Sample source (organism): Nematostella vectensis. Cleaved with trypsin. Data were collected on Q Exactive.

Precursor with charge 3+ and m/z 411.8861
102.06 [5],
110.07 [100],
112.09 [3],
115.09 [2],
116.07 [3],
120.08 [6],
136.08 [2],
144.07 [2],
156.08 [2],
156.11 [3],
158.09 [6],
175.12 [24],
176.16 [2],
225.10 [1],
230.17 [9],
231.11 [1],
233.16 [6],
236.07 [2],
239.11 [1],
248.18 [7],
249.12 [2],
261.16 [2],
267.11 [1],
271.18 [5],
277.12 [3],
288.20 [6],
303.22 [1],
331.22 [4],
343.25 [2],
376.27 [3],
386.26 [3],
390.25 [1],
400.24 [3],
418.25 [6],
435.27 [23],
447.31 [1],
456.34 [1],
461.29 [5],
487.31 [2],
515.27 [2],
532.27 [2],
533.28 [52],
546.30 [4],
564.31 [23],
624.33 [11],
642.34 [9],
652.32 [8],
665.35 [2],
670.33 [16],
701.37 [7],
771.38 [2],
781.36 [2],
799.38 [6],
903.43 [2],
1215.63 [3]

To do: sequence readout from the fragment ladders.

For the precursor at m/z 411.8861 in charge state 3+, the neutral mass is 1232.636 Da.

y-ion series, C-terminus onward, starting at 19.018 (water plus a proton):
y1 175.12: +156.10 = R
y2 288.20: +113.08 = L/I
y3 435.27: +147.07 = F
y4 564.31: +129.04 = E
y5 701.37: +137.06 = H
y7 903.43: +202.06 = a gap that may be A + M, or D + S (this step gives no order)
The whole peptide (MH+) lies 330.21 above the last y ion, matching T with the terminal +229.16

The b ladder begins at 1.007 (a proton) and is read from the N-terminus:
b1 331.22: +330.21 = T with the terminal +229.16
b2 418.25: +87.03 = S
b3 533.28: +115.03 = D
b4 670.33: +137.05 = H
b5 799.38: +129.05 = E
From the end of the b ladder to the whole peptide (MH+, less water): 416.25 = an open gap

The peptide in the match is (tmt)-TSDHEFIR, at 1232.635 Da by calculation. Note that the steps do not separate L from I.

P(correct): 0.99
Peak annotations:
110.07  immonium H
533.28  b3
175.12  y1
564.31  y4
435.27  y3
670.33  b4
230.17  whole tag
642.34  a4
652.32  b4-H2O
701.37  y5
799.38  b5
120.08  immonium F
418.25  b2
158.09  y1-NH3
288.20  y2
233.16  FI-CO internal
102.06  immonium E
271.18  y2-NH3
331.22  b1
546.30  y4-H2O
277.12  EF internal
400.24  b2-H2O
112.09  immonium R-NH3
249.12  EF-CO internal
261.16  FI internal
781.36  b5-H2O
771.38  a5
903.43  y7
515.27  b3-H2O
267.11  HE internal
239.11  HE-CO internal
390.25  a2
303.22  a1